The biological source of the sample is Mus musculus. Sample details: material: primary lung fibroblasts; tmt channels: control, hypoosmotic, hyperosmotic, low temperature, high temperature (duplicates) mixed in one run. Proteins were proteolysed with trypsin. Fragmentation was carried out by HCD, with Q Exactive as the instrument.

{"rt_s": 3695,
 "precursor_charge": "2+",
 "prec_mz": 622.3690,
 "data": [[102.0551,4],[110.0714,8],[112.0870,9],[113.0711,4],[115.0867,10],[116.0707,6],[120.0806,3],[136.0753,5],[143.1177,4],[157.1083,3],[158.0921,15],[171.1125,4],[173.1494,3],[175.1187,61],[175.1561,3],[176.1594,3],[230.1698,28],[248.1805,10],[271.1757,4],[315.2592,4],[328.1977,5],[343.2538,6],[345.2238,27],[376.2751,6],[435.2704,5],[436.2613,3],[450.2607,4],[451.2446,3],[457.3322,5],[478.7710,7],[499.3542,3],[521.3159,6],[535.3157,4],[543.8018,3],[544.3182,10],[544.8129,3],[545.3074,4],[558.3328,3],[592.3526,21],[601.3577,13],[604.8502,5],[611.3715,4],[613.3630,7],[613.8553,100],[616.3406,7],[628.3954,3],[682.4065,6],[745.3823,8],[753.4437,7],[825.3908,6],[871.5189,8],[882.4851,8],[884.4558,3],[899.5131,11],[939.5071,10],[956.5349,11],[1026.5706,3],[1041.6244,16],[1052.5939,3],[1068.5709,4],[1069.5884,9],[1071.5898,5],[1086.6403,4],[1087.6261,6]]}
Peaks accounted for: y1 = 175.1187; y3 = 345.2238; y5 = 545.3074; y6 = 616.3406; y7 = 745.3823; y8++ = 451.2446; b1 = 343.2538; b2 = 499.3542; b3 = 628.3954; b6 = 899.5131; b6++ = 450.2607; b7 = 956.5349; b7++ = 478.7710; b8++ = 535.3157; y1-H2O = 157.1083; y1-NH3 = 158.0921; y2-NH3 = 271.1757; y3-NH3 = 328.1977; y8-NH3 = 884.4558; b3-NH3 = 611.3715; b4-NH3 = 682.4065; b5-NH3 = 753.4437; b6-NH3 = 882.4851; b7-NH3 = 939.5071; b8-NH3 = 1052.5939; a1 = 315.2592; a6 = 871.5189; precursor-H2O++ = 613.3630; precursor-NH3++ = 613.8553; GL-CO internal = 143.1177; GL internal = 171.1125; E immonium = 102.0551; R-NH3 immonium = 112.0870; tag ion = 230.1698
Putative IDs:
#1 (tmt)-LREAAEGLR (0.99)
Theoretical neutral mass: 1242.7247 Da
Mass error: -1.0 ppm
Intensity explained: 68%
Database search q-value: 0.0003
Observed mass: 1242.723 Da
Residues whose order the peaks leave open: A5-E6